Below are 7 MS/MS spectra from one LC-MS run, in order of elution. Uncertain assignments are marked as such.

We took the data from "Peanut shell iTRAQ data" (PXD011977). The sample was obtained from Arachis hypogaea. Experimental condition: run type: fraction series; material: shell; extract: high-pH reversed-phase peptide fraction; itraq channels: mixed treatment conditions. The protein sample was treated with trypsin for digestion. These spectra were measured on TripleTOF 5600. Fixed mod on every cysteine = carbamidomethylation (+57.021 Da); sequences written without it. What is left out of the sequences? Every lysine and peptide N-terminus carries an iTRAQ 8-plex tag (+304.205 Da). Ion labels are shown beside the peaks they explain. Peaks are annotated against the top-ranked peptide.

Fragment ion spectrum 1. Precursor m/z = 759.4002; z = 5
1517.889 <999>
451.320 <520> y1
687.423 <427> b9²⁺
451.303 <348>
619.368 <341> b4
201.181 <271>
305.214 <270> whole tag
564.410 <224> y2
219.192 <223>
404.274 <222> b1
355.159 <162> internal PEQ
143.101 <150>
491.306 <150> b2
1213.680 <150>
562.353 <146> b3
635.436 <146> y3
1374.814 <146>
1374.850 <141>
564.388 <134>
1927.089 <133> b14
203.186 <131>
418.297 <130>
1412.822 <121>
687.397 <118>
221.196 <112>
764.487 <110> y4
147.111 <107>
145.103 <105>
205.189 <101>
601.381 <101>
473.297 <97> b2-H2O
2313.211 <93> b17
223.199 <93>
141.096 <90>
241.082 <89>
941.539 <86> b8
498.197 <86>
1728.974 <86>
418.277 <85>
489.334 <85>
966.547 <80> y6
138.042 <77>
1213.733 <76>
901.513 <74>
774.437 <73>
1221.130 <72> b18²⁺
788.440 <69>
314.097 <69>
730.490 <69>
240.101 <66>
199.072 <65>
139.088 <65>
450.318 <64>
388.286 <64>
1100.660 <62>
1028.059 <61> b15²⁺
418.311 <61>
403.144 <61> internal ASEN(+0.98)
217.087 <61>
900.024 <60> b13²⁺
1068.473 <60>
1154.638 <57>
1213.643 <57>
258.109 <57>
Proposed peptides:
1. VSAGPGPAKPEQAQQEEQVASEN(+0.98)SEALK, 75%
2. VSAGPGPAKPEQAQQEEQVASENSEALK as its M+1 isotope, 10%
A deamidated peptide is hard to tell from a heavier isotope of the unmodified one.

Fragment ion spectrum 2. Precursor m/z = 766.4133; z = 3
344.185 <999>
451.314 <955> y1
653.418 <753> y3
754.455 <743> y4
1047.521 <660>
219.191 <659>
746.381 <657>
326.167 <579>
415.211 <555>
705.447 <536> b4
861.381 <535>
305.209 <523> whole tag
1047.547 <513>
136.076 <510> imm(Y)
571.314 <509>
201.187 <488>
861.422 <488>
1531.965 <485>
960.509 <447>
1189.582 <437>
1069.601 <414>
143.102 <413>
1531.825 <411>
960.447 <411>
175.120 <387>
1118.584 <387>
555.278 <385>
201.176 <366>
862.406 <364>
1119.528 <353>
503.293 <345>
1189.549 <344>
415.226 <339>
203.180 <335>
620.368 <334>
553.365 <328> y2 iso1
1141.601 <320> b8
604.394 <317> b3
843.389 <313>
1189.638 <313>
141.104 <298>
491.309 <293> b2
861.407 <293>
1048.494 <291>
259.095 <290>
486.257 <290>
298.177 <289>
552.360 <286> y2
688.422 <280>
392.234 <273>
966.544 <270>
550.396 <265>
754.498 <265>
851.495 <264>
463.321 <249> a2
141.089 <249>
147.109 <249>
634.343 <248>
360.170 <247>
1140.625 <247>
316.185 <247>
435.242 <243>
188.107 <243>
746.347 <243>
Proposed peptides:
1. SVLTYSN(+0.98)ACGAITTTK as its M+1 isotope, 70%
2. SVLTYSNACGAITTTK as its M+2 isotope, 15%
A deamidated peptide is hard to tell from a heavier isotope of the unmodified one.

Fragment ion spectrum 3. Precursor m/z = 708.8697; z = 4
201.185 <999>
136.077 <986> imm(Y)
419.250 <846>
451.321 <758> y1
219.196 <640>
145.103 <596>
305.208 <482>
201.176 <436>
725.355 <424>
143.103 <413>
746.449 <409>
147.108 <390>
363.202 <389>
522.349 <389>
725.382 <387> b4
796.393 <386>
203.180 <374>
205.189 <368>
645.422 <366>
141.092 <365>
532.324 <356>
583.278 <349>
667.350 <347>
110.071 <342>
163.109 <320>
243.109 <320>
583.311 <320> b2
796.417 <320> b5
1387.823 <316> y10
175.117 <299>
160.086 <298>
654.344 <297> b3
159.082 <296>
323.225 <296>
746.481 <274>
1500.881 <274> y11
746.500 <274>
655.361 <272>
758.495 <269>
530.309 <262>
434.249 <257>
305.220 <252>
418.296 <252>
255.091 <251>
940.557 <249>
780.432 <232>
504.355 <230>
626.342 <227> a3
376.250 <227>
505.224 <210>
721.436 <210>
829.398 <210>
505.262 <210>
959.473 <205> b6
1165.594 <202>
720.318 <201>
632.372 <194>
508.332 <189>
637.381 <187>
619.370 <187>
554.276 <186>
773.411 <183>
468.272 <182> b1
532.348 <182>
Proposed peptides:
1. YDAAAYNQMILNARPN(+0.98)GVNK, 20%
2. YDAAAYNQMILNARPNGVNK as its M+1 isotope, 20%
3. YDAAAYN(+0.98)QMILNARPNGVNK, 20%
4. YDAAAYNQMILNARPNGVN(+0.98)K, 10%

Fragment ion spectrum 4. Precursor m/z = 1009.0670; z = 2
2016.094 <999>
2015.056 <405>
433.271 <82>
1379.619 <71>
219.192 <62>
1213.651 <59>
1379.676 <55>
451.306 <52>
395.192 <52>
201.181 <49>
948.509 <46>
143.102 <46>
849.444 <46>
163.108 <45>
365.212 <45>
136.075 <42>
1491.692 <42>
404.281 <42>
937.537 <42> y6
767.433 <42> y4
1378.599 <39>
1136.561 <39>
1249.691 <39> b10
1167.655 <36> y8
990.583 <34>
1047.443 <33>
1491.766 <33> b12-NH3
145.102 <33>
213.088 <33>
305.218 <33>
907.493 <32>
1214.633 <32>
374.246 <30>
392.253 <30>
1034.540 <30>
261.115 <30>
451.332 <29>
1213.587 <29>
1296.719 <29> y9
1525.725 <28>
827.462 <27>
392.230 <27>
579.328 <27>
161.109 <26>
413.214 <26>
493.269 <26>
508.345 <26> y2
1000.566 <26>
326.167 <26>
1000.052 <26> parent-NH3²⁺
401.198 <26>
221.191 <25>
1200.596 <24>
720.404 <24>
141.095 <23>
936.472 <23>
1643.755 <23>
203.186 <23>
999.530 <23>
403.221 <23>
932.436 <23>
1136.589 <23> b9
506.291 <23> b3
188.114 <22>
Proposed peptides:
1. SGGTIEVMGLMQGK as its M+1 isotope, 70%

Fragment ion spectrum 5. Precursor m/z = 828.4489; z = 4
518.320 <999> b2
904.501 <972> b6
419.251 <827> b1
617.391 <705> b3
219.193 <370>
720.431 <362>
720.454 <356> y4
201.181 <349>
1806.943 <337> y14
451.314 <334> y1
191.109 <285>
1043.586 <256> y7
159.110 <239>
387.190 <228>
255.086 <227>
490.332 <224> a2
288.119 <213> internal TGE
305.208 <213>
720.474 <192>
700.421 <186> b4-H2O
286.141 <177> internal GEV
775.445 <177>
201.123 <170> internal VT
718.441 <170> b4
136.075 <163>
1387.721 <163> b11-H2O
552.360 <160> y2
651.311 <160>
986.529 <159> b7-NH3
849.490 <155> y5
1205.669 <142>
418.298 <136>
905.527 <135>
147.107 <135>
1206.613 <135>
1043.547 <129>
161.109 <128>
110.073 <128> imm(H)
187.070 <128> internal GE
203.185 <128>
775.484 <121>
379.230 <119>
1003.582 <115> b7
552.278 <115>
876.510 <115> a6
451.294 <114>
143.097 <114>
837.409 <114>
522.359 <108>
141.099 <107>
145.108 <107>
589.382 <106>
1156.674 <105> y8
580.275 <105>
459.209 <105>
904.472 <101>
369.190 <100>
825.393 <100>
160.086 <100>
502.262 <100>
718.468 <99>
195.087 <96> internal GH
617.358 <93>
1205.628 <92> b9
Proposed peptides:
1. NVVTGEVSDLSVN(+0.98)GLFFAIGHEPATK, 65%
2. NVVTGEVSDLSVNGLFFAIGHEPATK as its M+1 isotope, 25%
A deamidated peptide is hard to tell from a heavier isotope of the unmodified one.
Organism: Arachis hypogaea

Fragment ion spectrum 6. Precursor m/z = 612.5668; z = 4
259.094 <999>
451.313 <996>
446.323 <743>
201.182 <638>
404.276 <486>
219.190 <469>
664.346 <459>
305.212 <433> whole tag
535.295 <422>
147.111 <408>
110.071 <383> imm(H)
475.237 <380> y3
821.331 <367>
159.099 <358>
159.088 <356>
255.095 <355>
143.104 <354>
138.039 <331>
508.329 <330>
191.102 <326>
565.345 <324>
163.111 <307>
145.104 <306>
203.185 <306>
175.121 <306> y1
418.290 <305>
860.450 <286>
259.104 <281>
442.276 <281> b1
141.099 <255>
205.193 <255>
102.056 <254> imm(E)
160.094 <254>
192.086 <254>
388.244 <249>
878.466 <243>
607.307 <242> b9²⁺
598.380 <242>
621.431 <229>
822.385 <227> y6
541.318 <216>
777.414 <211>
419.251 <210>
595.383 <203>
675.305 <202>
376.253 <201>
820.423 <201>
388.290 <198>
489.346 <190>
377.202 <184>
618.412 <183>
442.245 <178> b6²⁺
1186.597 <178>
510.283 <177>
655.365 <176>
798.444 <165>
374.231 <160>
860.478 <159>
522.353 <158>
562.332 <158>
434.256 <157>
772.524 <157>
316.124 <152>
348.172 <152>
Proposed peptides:
1. HVGGLN(+0.98)NSELADIFAEWNR, 20%
2. HVGGLNN(+0.98)SELADIFAEWNR, 5%
Same sequence; the site is what is uncertain.

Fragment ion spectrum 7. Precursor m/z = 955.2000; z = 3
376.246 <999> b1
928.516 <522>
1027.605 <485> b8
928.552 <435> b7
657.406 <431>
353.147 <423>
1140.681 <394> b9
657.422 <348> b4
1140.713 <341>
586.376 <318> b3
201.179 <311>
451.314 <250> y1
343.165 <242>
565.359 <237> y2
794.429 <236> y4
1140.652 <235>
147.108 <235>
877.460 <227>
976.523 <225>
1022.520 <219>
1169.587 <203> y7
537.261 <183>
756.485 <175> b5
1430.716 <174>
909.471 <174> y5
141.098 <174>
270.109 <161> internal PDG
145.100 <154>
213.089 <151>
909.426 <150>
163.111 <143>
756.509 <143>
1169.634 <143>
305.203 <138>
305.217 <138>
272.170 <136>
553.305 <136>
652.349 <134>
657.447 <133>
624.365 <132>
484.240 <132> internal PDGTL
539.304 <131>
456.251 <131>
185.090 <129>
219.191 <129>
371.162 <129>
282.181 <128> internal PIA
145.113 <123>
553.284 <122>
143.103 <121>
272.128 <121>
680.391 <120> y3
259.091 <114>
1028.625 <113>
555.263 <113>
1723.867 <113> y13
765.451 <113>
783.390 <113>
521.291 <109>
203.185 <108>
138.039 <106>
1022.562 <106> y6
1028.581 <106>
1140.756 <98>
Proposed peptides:
1. APIAVGDVIPDGTLAFLDNDNK, 99%
Calculated monoisotopic mass: 2862.5588 Da